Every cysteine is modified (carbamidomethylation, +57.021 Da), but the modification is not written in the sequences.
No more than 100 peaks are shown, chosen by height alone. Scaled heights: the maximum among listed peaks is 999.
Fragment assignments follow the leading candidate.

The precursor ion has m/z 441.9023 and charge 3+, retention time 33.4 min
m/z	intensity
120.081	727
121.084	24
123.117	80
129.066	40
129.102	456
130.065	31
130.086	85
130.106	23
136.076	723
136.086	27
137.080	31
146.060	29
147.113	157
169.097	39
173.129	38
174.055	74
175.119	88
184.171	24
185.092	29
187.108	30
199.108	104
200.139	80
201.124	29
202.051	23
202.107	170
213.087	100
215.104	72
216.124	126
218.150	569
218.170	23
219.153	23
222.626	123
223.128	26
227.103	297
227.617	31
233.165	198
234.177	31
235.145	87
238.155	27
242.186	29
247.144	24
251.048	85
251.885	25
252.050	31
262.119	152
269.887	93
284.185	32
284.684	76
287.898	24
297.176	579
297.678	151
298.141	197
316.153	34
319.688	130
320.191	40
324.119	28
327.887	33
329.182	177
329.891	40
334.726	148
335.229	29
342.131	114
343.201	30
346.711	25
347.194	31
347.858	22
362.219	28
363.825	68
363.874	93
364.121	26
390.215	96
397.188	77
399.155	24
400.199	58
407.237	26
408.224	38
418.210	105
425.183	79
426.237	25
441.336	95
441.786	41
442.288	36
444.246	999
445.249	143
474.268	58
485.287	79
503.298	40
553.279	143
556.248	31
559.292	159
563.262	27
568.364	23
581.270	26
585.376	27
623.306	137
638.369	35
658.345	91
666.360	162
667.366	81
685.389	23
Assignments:
120.081,imm F
121.084,imm F 13C
129.102,y1-H2O
130.086,y1-NH3
130.106,y1-H2O 13C
136.076,imm Y
137.080,imm Y 13C
147.113,y1
185.092,int DP-CO
187.108,int VD-CO
199.108,int PE-CO
200.139,y2-H2O
201.124,y2-NH3
213.087,int DP
215.104,int VD
218.150,y2
219.153,y2 13C
222.626,y4^2+
223.128,y4^2+ 13C
227.103,int PE
242.186,b2
262.119,int GGF
298.141,int PEA
324.119,int DPE-H2O
329.182,y3-H2O
342.131,int DPE
347.194,y3
390.215,int KGGF
425.183,int GGFY
426.237,y4-H2O
444.246,y4
445.249,y4 13C
485.287,b5-H2O
503.298,b5
638.369,a6
658.345,y6
666.360,b6
667.366,b6 13C
Possible identities:
* LKGGFYVDPEAK: confident
Formula: C62H94N14O18
Precursor error: -1.5 ppm
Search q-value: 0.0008
Precursor neutral mass: 1322.685 Da
Order not shown by the fragments: L1-K2, G3-F5, V7-D8

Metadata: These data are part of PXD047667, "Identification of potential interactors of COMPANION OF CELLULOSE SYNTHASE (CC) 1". The sample comes from Arabidopsis thaliana. Experimental condition: material: seedlings; time: 10 days growth; medium: liquid half-strength Murashige and Skoog with 1% sucrose; extract: microsomal fraction, anti-GFP immunoprecipitation. Proteins were proteolysed with trypsin. Spectra were recorded on Q Exactive HF using HCD fragmentation.